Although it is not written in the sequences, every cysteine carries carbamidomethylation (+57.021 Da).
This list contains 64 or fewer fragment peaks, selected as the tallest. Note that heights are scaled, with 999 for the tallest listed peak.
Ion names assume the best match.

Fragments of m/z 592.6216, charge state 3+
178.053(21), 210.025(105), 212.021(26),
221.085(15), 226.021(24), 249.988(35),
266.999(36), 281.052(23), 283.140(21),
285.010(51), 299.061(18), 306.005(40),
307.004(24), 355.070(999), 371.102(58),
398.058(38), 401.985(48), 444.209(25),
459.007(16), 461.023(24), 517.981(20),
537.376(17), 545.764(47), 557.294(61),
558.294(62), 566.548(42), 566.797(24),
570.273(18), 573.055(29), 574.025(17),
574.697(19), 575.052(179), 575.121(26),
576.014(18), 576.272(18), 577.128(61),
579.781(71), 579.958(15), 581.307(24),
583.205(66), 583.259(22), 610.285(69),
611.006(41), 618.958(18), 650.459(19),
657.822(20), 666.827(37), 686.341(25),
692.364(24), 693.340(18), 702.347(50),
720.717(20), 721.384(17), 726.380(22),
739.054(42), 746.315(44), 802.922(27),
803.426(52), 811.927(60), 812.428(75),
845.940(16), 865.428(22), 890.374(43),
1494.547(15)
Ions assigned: {"545.764": "y11^2", "610.285": "y12^2", "666.827": "y13^2", "702.347": "y14^2", "444.209": "b5", "557.294": "b6", "686.341": "b7", "657.822": "y13-18^2", "693.340": "y14-18^2"}
ID: DSGLAIEPAATM[Oxidation]AEGAQK (60%)
Observed mass: 1774.843 Da

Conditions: The biological material was derived from Staphylococcus aureus. Sample conditions: strain: USA300 JE2; material: cells; medium: tryptic soy agar with 100 mM MgCl2; time: 24 h growth; extract: streptavidin enrichment of probe-labelled proteins. Cleaved with trypsin. For these measurements the instrument was LTQ Orbitrap and fragmentation was done by CID.